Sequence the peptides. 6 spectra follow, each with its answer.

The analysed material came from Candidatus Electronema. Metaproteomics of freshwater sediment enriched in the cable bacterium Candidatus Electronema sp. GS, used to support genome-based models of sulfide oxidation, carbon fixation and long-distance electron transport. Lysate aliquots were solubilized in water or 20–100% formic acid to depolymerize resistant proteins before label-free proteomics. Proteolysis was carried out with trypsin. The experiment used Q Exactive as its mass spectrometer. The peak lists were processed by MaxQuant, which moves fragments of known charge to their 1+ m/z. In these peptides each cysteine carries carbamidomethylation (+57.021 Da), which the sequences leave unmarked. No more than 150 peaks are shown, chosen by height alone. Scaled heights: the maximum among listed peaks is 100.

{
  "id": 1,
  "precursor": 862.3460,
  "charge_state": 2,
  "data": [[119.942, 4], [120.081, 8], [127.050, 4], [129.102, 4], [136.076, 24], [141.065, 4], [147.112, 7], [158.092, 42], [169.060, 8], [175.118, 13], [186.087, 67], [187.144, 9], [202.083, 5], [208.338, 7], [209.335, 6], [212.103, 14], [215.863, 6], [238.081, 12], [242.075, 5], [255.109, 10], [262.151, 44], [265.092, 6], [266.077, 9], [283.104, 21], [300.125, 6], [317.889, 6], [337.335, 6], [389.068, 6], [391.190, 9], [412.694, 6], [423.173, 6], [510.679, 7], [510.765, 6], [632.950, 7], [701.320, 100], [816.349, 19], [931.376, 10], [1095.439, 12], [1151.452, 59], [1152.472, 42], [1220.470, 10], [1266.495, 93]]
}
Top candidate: NANSAN(+0.98)GYDDYFESR (high, 90%)
Elemental formula: C72H98N20O30; Explained intensity: 71%
Annotated peaks:
120.081  imm F
136.076  imm Y
158.092  a2
169.060  b2-NH3
175.118  y1
186.087  b2
202.083  int NS
262.151  y2
283.104  b3-NH3
300.125  b3
391.190  y3
701.320  y5
816.349  y6
931.376  y7
1151.452  y9
1266.495  y10

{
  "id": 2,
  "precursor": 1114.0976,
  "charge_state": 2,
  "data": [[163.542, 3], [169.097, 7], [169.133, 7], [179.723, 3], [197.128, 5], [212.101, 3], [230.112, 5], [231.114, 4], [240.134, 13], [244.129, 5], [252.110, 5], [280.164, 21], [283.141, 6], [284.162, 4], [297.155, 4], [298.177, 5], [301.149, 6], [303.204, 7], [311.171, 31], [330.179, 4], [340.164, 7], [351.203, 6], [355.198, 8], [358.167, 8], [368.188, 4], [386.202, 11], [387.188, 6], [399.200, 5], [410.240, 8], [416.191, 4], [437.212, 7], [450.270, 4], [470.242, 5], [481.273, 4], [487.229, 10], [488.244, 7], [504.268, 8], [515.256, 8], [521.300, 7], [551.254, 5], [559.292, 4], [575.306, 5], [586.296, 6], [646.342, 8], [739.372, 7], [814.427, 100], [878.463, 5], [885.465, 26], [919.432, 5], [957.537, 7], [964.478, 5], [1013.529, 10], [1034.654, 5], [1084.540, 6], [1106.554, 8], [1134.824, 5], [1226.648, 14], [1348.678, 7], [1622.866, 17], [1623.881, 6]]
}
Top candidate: FGVSAAAPVTVAAAGAAPAAAVEEK as its M+1 isotope (high, 90%)
Elemental formula: C99H160N26O32; Explained intensity: 59%
Annotated peaks:
212.101  int SAA-H2O
230.112  int SAA
240.134  int AAP
244.129  int GVS
280.164  int PVT-H2O
297.155  int GAAP
298.177  int PVT
301.149  int SAAA
311.171  int AAAP
387.188  y3-H2O
410.240  int PAAAV
504.268  y4
515.256  b6-H2O
575.306  y5
586.296  b7-H2O
646.342  y6
814.427  y8
885.465  y9
1013.529  y11
1226.648  y14
1622.866  y18
1623.881  y18 isotope

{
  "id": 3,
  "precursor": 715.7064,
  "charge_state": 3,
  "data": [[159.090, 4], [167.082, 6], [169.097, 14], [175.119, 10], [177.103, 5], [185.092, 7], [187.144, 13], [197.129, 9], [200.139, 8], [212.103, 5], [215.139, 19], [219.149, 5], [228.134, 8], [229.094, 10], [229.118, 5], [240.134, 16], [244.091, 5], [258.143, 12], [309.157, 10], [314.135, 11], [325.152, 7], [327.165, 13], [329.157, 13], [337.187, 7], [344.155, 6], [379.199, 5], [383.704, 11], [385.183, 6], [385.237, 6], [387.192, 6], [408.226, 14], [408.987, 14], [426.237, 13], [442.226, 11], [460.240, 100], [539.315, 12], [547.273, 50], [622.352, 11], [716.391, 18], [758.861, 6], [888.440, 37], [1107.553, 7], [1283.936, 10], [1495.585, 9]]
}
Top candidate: PAASVLTSGSTTAINNLSPSEK (high, 90%)
Elemental formula: C90H153N25O35; Explained intensity: 70%
Annotated peaks:
167.082  int SP-H2O
169.097  b2
185.092  int SP
187.144  int LT-CO
197.129  int LT-H2O
200.139  int IN-CO
215.139  int LT
228.134  int IN
229.094  int NN
240.134  b3
258.143  y2-H2O
309.157  b4-H2O
314.135  int PSE
327.165  b4
408.226  b5-H2O
426.237  b5
442.226  y4-H2O
460.240  y4
539.315  b6
547.273  y5
622.352  b7-H2O
888.440  y8

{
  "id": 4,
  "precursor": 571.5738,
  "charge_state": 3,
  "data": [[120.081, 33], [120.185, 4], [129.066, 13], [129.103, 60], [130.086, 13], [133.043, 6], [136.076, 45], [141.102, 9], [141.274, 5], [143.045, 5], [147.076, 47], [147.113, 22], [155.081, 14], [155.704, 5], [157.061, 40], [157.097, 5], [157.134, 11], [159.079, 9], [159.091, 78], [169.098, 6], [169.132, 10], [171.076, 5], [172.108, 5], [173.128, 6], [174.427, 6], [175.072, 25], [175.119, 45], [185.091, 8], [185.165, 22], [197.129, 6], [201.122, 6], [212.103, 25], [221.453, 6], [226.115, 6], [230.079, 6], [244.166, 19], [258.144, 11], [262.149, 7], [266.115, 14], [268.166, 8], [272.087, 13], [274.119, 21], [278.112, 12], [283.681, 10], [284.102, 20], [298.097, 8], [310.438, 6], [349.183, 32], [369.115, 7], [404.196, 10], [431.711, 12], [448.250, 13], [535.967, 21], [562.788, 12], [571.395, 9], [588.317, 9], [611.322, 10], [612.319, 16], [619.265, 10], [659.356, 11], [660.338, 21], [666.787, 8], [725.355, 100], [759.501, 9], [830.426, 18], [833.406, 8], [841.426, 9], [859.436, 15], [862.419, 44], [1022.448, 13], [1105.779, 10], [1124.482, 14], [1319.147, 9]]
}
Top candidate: SSDWNTCHNYVSSR (very high, 99%)
Elemental formula: C70H101N23O26S; Explained intensity: 46%
Annotated peaks:
133.043  imm C(cam)
136.076  imm Y
147.076  a2
157.061  b2-H2O
159.091  imm W
175.072  b2
175.119  y1
262.149  y2
272.087  b3-H2O
278.112  int NY
298.097  int CH
349.183  y3
431.711  y7 2+
448.250  y4
611.322  y5
619.265  y10 2+
725.355  y6
862.419  y7
1022.448  y8

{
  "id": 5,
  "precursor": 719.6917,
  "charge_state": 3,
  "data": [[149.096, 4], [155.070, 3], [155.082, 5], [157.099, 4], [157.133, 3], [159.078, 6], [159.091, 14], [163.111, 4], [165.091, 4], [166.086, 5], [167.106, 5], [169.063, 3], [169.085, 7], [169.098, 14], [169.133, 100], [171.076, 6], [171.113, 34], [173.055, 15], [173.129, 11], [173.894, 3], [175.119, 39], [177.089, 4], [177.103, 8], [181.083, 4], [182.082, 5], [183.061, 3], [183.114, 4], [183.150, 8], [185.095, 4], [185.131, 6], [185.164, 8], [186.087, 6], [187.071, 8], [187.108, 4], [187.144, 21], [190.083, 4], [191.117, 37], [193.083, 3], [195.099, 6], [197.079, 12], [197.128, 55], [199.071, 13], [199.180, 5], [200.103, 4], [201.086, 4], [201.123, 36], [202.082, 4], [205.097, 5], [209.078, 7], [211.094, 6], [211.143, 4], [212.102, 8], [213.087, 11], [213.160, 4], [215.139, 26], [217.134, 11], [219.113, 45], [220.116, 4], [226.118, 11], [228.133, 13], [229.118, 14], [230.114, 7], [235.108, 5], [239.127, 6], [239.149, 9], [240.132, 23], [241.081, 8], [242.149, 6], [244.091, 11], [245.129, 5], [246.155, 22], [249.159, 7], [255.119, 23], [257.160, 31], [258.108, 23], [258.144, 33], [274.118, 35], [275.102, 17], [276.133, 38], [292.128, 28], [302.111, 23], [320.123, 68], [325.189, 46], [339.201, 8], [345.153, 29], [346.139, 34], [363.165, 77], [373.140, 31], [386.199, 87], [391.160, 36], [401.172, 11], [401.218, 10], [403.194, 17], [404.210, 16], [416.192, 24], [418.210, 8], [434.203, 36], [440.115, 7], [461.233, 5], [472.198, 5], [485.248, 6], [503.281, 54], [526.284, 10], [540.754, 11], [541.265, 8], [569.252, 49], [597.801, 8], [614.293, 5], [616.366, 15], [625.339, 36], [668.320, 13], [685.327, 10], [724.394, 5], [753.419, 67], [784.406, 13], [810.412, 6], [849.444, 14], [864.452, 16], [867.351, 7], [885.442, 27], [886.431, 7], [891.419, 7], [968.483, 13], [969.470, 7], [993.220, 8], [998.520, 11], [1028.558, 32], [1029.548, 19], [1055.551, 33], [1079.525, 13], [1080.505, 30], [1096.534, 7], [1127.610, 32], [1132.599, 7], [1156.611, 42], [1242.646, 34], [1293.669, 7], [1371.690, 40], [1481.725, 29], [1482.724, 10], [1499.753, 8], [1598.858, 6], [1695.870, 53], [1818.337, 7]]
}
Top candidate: N(+0.98)GFAAPVQEDVFQHLVEQK (high, 95%)
Elemental formula: C97H145N25O31; Explained intensity: 39%
Annotated peaks:
173.055  b2
240.132  int AAP
257.160  y2-H2O
258.144  y2-NH3
276.133  int GFA
292.128  a3
302.111  b3-H2O
320.123  b3
325.189  int PVQ
339.201  int AAPV
363.165  a4
386.199  y3-H2O
391.160  b4
404.210  y3
503.281  y4
569.252  int PVQED
616.366  y5
668.320  int PVQEDV
753.419  y6
864.452  y7-NH3
1028.558  y8
1127.610  y9
1242.646  y10
1371.690  y11
1481.725  y12-H2O
1482.724  y12-H2O isotope
1499.753  y12
1695.870  y14

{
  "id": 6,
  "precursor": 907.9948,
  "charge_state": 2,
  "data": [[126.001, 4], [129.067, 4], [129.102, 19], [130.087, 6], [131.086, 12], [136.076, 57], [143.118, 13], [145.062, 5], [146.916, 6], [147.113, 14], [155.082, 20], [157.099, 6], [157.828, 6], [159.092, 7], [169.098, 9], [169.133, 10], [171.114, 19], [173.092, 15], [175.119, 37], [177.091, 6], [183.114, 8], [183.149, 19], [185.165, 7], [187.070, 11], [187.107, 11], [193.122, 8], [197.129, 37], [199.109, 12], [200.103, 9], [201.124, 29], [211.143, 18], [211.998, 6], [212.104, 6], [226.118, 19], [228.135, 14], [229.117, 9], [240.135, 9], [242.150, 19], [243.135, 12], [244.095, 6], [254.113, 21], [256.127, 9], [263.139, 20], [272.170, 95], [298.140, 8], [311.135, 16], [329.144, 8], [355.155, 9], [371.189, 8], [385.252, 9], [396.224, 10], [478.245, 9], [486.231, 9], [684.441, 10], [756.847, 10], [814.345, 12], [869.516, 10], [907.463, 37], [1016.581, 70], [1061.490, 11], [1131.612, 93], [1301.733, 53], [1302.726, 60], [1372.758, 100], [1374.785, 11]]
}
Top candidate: EAAGLAGLDFGQSVLIPR as its M+1 isotope (very high, 99%)
Elemental formula: C81H132N22O25; Explained intensity: 61%
Annotated peaks:
129.067  int AG
143.118  int GL-CO
169.098  int SV-H2O
171.114  int GL
173.092  a2
175.119  y1
183.149  int IP-CO
187.107  int SV
200.103  int AAG
201.124  int LD-CO
211.143  int IP
229.117  int LD
242.150  int AGL
254.113  b3-H2O
272.170  y2
311.135  b4-H2O
329.144  b4
385.252  y3
684.441  y6
869.516  y8
1016.581  y9
1131.612  y10
1301.733  y12
1302.726  y12 isotope
1372.758  y13